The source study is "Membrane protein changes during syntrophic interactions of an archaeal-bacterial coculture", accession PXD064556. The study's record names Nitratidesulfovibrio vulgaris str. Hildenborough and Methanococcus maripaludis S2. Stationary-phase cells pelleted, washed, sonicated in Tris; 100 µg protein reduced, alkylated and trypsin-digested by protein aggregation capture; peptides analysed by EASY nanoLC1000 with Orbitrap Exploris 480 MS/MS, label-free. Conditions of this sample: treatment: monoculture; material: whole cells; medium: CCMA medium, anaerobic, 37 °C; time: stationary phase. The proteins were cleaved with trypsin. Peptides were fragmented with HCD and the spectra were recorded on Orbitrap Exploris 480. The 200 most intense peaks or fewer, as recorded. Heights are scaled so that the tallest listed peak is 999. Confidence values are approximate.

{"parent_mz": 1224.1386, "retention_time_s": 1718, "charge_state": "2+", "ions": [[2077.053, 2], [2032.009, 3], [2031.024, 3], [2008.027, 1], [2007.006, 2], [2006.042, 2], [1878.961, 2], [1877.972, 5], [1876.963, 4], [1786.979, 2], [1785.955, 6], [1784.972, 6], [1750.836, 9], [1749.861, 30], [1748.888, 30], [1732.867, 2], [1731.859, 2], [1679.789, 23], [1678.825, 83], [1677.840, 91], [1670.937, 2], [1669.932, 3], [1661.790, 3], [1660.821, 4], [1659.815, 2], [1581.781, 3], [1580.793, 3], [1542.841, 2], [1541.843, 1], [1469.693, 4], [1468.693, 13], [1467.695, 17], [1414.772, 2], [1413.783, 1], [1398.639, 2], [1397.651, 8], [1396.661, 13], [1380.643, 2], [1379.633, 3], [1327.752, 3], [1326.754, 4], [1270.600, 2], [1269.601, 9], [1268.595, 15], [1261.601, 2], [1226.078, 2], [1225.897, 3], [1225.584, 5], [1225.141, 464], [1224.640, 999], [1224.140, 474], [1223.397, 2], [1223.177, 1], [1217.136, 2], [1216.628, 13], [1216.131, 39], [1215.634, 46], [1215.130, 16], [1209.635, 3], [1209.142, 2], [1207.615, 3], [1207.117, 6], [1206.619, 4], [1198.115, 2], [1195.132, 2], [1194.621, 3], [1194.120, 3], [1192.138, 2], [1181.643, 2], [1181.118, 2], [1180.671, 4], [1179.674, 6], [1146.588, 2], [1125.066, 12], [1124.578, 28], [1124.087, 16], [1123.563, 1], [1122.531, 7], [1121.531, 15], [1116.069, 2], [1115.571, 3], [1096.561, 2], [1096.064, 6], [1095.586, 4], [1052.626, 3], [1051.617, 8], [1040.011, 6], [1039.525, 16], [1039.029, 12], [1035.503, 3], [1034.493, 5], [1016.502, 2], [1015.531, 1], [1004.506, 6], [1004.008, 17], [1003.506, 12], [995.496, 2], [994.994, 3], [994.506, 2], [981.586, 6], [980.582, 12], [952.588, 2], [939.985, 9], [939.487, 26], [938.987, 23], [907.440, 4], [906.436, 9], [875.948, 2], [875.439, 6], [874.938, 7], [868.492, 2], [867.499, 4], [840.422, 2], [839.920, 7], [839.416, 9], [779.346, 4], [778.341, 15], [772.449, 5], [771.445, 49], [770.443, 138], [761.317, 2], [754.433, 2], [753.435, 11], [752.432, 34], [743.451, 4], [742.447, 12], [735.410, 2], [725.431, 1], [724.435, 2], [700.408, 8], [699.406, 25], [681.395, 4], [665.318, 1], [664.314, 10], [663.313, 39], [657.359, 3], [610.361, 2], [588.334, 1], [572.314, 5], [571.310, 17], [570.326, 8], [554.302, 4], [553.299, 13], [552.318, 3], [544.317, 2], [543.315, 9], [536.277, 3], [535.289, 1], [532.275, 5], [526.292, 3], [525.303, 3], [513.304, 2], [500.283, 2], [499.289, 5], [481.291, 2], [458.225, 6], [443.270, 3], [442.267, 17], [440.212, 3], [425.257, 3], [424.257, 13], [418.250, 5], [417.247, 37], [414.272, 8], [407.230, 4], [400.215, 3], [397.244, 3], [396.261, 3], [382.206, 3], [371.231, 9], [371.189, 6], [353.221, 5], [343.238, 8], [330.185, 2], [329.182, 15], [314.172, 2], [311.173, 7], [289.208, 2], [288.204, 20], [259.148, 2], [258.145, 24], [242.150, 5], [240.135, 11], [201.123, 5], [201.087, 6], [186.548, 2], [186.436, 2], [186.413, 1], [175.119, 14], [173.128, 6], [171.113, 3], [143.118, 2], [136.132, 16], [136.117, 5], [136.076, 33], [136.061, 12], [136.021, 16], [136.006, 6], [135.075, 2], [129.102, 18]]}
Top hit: SIGLAEKAPIAQFSQKDMDELR
Estimated confidence: tentative
Other possibilities: SIGLAEKAPIAQFSQKDMDEIR, tentative
I/L variants: identical fragment masses.
Precursor neutral mass: 2446.263 Da
Fragment ions for the first candidate:
143.118,int IG-CO
171.113,int IG
173.128,a2
175.119,y1
201.087,int AE
201.123,b2
240.135,b3-H2O
242.150,int GLA
258.145,b3
259.148,b3 13C
288.204,y2
289.208,y2 13C
311.173,int AEK-H2O
314.172,int LAE
329.182,int AEK
330.185,int AEK 13C
343.238,a4
353.221,b4-H2O
371.231,b4
400.215,y3-NH3
414.272,a5
417.247,y3
418.250,y3 13C
424.257,b5-H2O
425.257,b5-H2O 13C
442.267,b5
443.270,b5 13C
532.275,y4
543.315,a6
544.317,a6 13C
553.299,b6-H2O
554.302,b6-H2O 13C
571.310,b6
572.314,b6 13C
663.313,y5
664.314,y5 13C
665.318,y5 13C2
681.395,b7-H2O
699.406,b7
700.408,b7 13C
742.447,a8
743.451,a8 13C
752.432,b8-H2O
753.435,b8-H2O 13C
754.433,b8-H2O 13C2
761.317,y6-NH3
770.443,b8
771.445,b8 13C
772.449,b8 13C2
778.341,y6
779.346,y6 13C
839.416,y14 2+
839.920,y14 2+ 13C
840.422,y14 2+ 13C2
867.499,b9
874.938,y15 2+
875.439,y15 2+ 13C
875.948,y15 2+ 13C2
906.436,y7
907.440,y7 13C
938.987,y16 2+
939.487,y16 2+ 13C
939.985,y16 2+ 13C2
952.588,a10
980.582,b10
981.586,b10 13C
994.506,y17-H2O 2+
994.994,y17-NH3 2+
995.496,y17-NH3 2+ 13C
1003.506,y17 2+
1004.008,y17 2+ 13C
1004.506,y17 2+ 13C2
1034.493,y8
1035.503,y8 13C
1039.029,y18 2+
1039.525,y18 2+ 13C
1051.617,b11
1052.626,b11 13C
1115.571,y20-NH3 2+
1116.069,y20-NH3 2+ 13C
1121.531,y9
1122.531,y9 13C
1124.087,y20 2+
1179.674,b12
1180.671,b12 13C
1215.130,p-H2O 2+
1215.634,p-NH3 2+
1216.131,p-NH3 2+ 13C
1216.628,p-NH3 2+ 13C2
1217.136,p-NH3 2+ 13C3
1224.140,p 2+
1224.640,p 2+ 13C
1225.141,p 2+ 13C2
1268.595,y10
1269.601,y10 13C
1270.600,y10 13C2
1326.754,b13
1327.752,b13 13C
1379.633,y11-NH3
1380.643,y11-NH3 13C
1396.661,y11
1413.783,b14
1467.695,y12
1468.693,y12 13C
1469.693,y12 13C2
1541.843,b15
1542.841,b15 13C
1580.793,y13
1659.815,y14-H2O
1660.821,y14-NH3
1669.932,b16
1670.937,b16 13C
1677.840,y14
1731.859,y15-NH3
1732.867,y15-NH3 13C
1748.888,y15
1784.972,b17
1876.963,y16
1877.972,y16 13C
1878.961,y16 13C2
2031.024,b19
2077.053,y18